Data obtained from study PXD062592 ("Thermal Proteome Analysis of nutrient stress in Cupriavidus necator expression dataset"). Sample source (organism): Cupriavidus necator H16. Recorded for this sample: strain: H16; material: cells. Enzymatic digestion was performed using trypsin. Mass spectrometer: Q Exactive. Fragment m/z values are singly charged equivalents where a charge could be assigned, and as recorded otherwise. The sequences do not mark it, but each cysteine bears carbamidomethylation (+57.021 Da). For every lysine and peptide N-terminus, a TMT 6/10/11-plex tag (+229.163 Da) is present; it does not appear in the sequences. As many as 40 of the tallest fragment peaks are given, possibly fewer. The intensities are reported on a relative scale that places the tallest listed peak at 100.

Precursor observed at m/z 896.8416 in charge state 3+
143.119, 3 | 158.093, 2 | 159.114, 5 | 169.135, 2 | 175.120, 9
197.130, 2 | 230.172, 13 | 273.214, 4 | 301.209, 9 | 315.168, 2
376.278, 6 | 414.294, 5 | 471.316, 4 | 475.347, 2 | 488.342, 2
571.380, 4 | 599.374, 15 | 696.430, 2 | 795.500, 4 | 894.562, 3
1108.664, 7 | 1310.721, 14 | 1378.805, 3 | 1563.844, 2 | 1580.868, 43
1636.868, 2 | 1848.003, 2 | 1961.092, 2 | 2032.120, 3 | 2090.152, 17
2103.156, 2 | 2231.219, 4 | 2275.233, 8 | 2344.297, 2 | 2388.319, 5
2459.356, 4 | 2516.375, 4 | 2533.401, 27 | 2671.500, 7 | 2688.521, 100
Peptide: ALGQPVVVDNRPGGNGSIAAQLVAR (99%)
Molecular formula: C113[13C]4H199N36[15N]O35
Share of listed intensity explained: 82%
From protein: Probable extra-cytoplasmic solute receptor (H16_A2384, Q0K942)
Location: 72-96
Taxon: Cupriavidus necator
Order not shown by the fragments: V8-D9, N10-R11, P12-S17, V23-A24
Annotation: 158.093: y1-17, 169.135: internal PV-28, 175.120: y1, 197.130: internal PV, 230.172: cleaved tag, 273.214: a1, 301.209: b1, 414.294: b2, 471.316: b3, 571.380: a4, 599.374: b4, 696.430: b5, 795.500: b6, 894.562: b7, 1108.664: b9, 1310.721: y14, 1378.805: b11, 1563.844: y16-17, 1580.868: y16, 1848.003: b17, 1961.092: b18, 2032.120: b19, 2090.152: y21, 2103.156: b20, 2231.219: b21, 2275.233: y23, 2344.297: b22, 2388.319: y24, 2688.521: precursor